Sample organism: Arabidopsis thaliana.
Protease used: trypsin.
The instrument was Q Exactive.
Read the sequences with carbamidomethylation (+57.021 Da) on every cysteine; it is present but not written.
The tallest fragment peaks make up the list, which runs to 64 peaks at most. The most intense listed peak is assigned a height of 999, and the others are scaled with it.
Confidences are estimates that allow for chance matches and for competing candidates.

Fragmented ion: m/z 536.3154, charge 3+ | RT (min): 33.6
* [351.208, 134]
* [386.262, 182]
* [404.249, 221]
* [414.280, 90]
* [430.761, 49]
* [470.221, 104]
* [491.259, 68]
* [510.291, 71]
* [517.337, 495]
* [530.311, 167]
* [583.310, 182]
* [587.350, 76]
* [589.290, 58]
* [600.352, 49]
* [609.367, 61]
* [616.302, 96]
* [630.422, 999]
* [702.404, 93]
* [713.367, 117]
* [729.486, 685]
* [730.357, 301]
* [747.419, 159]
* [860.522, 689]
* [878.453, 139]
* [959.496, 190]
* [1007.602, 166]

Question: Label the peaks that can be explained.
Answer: 404.249 = y3 +EKK, 517.337 = y4 +I, 630.422 = y5 +L, 729.486 = y6 +V, 860.522 = y7 +M, 430.761 = y7^2+, 1007.602 = y8 +F, 878.453 = b7, 470.221 = b4-NH3, 583.310 = b5-NH3, 959.496 = b8-H2O, 530.311 = parent-H2O^3+

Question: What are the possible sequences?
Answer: QKTELFMVLIEKK, probability 0.99

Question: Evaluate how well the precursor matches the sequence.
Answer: Against the calculated m/z of 536.3127, the error is +5.0 ppm.

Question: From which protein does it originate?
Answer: CBBY-like protein (CBBY, Q94K71), residues 160 to 172 (not unique: other genes encoding it, 4).

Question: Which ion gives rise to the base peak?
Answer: Identity of m/z 630.422: y5 - the last 5 residues (LIEKK), charge 1+.

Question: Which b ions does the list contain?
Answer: b7.